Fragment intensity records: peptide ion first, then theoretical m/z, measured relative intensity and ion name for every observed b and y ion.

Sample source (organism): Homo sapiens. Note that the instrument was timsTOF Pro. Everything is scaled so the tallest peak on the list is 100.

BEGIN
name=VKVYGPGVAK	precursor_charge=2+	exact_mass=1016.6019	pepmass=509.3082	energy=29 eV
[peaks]
218.150: 73% [y2]
228.171: 51% [b2]
317.218: 46% [y3]
327.239: 73% [b3]
471.293: 45% [y5]
490.302: 40% [b4]
528.314: 44% [y6]
691.377: 94% [y7]
701.398: 35% [b7]
790.446: 100% [y8]
800.466: 9% [b8]
871.504: 46% [b9]
918.541: 21% [y9]
END

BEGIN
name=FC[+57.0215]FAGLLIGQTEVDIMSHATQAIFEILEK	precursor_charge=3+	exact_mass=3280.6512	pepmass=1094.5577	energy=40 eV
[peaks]
308.106: 77% [b2]
455.175: 10% [b3]
502.324: 100% [y4]
526.212: 83% [b4]
696.317: 72% [b6]
809.401: 38% [b7]
809.419: 10% [y14²⁺]
865.961: 62% [y15²⁺]
891.519: 44% [y7]
922.486: 32% [b8]
923.474: 21% [y16²⁺]
979.507: 29% [b9]
1037.530: 46% [y18²⁺]
1088.054: 51% [y19²⁺]
1090.614: 23% [y9]
1107.566: 45% [b10]
1152.083: 45% [y20²⁺]
1160.559: 62% [b21²⁺]
1180.594: 95% [y21²⁺]
1191.662: 30% [y10]
1237.136: 61% [y22²⁺]
1252.619: 23% [b23²⁺]
1293.678: 68% [y23²⁺]
1337.656: 11% [b12]
1350.220: 56% [y24²⁺]
1378.731: 82% [y25²⁺]
1390.675: 39% [b25²⁺]
1414.249: 39% [y26²⁺]
1487.783: 64% [y27²⁺]
END

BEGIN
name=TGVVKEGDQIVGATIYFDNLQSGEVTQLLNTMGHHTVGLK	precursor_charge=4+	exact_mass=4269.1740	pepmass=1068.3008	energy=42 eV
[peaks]
457.733: 66% [b9²⁺]
485.308: 69% [b5]
514.275: 61% [b10²⁺]
563.809: 74% [b11²⁺]
592.320: 71% [b12²⁺]
614.351: 14% [b6]
627.838: 98% [b13²⁺]
678.362: 86% [b14²⁺]
816.436: 100% [b16²⁺]
914.458: 48% [b9]
968.009: 99% [y18²⁺]
1011.526: 61% [y19²⁺]
1027.542: 49% [b10]
1075.555: 12% [y20²⁺]
1080.562: 39% [y10]
1126.610: 46% [b11]
1132.097: 32% [y21²⁺]
1168.592: 52% [b22²⁺]
1183.632: 25% [b12]
1246.632: 85% [y23²⁺]
1320.166: 46% [y24²⁺]
1355.717: 50% [b14]
1401.698: 40% [y25²⁺]
1458.240: 11% [y26²⁺]
1572.793: 15% [y29²⁺]
1622.327: 56% [y30²⁺]
1631.864: 59% [b16]
END

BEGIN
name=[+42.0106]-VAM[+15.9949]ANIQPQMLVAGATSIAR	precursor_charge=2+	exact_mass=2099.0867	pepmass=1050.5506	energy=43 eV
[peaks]
675.378: 100% [y7]
746.416: 93% [y8]
845.484: 74% [y9]
1314.720: 21% [y13]
1442.778: 88% [y14]
1555.862: 60% [y15]
END

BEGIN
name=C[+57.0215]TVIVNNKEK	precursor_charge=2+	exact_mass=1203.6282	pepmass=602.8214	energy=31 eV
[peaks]
262.086: 53% [b2]
361.154: 73% [b3]
404.250: 41% [y3]
474.238: 59% [b4]
518.293: 9% [y4]
573.307: 52% [b5]
632.336: 100% [y5]
687.349: 9% [b6]
731.405: 85% [y6]
801.392: 28% [b7]
844.489: 45% [y7]
943.557: 75% [y8]
1044.605: 29% [y9]
1058.530: 10% [b9]
END

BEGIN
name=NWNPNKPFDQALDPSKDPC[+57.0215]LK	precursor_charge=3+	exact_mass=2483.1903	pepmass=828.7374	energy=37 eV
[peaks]
301.130: 11% [b2]
415.172: 65% [b3]
420.228: 37% [y3]
472.747: 91% [y8²⁺]
517.280: 100% [y4]
530.261: 46% [y9²⁺]
557.259: 71% [b9²⁺]
586.803: 14% [y10²⁺]
621.289: 38% [b10²⁺]
632.307: 58% [y5]
656.807: 85% [b11²⁺]
770.863: 59% [b13²⁺]
817.398: 55% [y14²⁺]
847.434: 48% [y7]
865.925: 63% [y15²⁺]
944.487: 60% [y8]
984.466: 68% [b17²⁺]
1032.992: 10% [b18²⁺]
1035.520: 71% [y18²⁺]
1059.514: 75% [y9]
1092.541: 25% [y19²⁺]
1113.008: 40% [b19²⁺]
1113.511: 71% [b9]
1172.598: 27% [y10]
1241.570: 24% [b10]
1312.607: 41% [b11]
1425.691: 25% [b12]
1540.718: 33% [b13]
END

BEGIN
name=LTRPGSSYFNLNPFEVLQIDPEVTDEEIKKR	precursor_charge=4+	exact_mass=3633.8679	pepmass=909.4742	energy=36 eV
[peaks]
371.240: 92% [b3]
401.743: 58% [y6²⁺]
431.725: 50% [b8²⁺]
505.259: 60% [b9²⁺]
562.280: 50% [b10²⁺]
618.822: 87% [b11²⁺]
672.362: 51% [y11²⁺]
673.436: 50% [y5]
675.844: 80% [b12²⁺]
724.370: 42% [b13²⁺]
729.875: 29% [y12²⁺]
786.417: 48% [y13²⁺]
797.904: 64% [b14²⁺]
850.447: 41% [y14²⁺]
862.426: 35% [b15²⁺]
862.442: 17% [b8]
906.989: 39% [y15²⁺]
911.960: 8% [b16²⁺]
956.523: 37% [y16²⁺]
968.502: 50% [b17²⁺]
1009.510: 39% [b9]
1018.553: 21% [y8]
1021.044: 100% [y17²⁺]
1032.531: 33% [b18²⁺]
1094.578: 48% [y18²⁺]
1123.553: 8% [b10]
1143.105: 67% [y19²⁺]
1200.126: 51% [y20²⁺]
1236.637: 30% [b11]
1256.668: 8% [y21²⁺]
1313.690: 75% [y22²⁺]
1343.717: 46% [y11]
1350.680: 27% [b12]
1458.743: 8% [y12]
END

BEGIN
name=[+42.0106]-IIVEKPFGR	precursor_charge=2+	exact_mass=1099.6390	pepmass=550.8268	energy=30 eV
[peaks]
175.119: 88% [y1]
476.262: 51% [y4]
604.357: 32% [y5]
733.399: 26% [y6]
832.468: 100% [y7]
945.552: 25% [y8]
END

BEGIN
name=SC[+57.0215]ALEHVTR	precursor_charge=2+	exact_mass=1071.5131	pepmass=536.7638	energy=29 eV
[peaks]
248.070: 24% [b2]
276.167: 75% [y2]
319.107: 70% [b3]
375.235: 100% [y3]
432.191: 20% [b4]
512.294: 89% [y4]
641.337: 37% [y5]
698.293: 12% [b6]
754.421: 60% [y6]
797.361: 52% [b7]
825.458: 71% [y7]
END

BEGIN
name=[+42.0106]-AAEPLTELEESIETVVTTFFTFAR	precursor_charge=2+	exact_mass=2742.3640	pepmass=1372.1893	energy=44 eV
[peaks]
393.224: 61% [y3]
494.272: 46% [y4]
625.319: 35% [b6]
641.341: 57% [y5]
788.409: 85% [y6]
867.446: 48% [b8]
889.457: 100% [y7]
990.504: 49% [y8]
1089.573: 85% [y9]
1125.531: 16% [b10]
1188.641: 14% [y10]
1212.563: 13% [b11]
1289.689: 13% [y11]
1418.731: 54% [y12]
1454.690: 13% [b13]
1531.816: 14% [y13]
1618.848: 59% [y14]
END

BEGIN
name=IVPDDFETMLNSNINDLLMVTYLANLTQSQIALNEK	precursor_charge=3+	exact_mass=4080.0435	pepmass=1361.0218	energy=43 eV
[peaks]
390.198: 100% [y3]
503.282: 32% [y4]
574.320: 24% [y5]
687.404: 7% [y6]
815.462: 8% [y7]
902.494: 32% [y8]
903.983: 50% [y16²⁺]
953.518: 22% [y17²⁺]
1019.038: 44% [y18²⁺]
1030.553: 27% [y9]
1075.580: 28% [y19²⁺]
1131.600: 50% [y10]
1161.550: 38% [b10]
1244.684: 28% [y11]
1275.593: 16% [b11]
1358.727: 7% [y12]
1362.625: 17% [b12]
1403.736: 52% [y25²⁺]
1429.765: 22% [y13]
1476.667: 33% [b13]
1517.300: 23% [y27²⁺]
1542.849: 26% [y14]
1582.820: 52% [y28²⁺]
1589.752: 28% [b14]
1633.344: 23% [y29²⁺]
END